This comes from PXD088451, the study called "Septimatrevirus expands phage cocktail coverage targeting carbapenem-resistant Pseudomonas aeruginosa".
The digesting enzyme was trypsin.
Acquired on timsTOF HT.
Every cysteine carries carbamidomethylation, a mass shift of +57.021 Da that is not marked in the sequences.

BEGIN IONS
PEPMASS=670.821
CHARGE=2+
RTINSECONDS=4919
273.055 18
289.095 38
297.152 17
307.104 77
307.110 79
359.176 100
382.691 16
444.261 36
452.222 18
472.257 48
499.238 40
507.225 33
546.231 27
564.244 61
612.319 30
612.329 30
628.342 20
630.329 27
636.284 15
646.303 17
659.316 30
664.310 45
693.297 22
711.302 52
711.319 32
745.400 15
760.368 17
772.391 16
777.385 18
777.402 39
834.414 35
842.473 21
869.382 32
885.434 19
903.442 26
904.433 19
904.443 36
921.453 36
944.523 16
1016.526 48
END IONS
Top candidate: MINISAFGSICQ
Match confidence: 99%
Monoisotopic mass: 1339.6264 Da; Bonds covered: 7 of 11; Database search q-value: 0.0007; Protein match: Tail fiber protein (A0A6M4B9N9); Order taken from the database: M1-N3, S5-A6, C11-Q12
What each peak is:
359.176  b3+
307.110  y2+
564.244  y5+
472.257  b4+
1016.526  b10-H2O+
777.402  b7+
289.095  y2-H2O+
921.453  b9+
834.414  b8+
507.225  y4+
711.319  y6+
869.382  y8+
612.319  b6-H2O+
630.329  b6+
546.231  y5-H2O+
903.442  b9-H2O+
693.297  y6-H2O+
904.433  b9-NH3+
760.368  b7-NH3+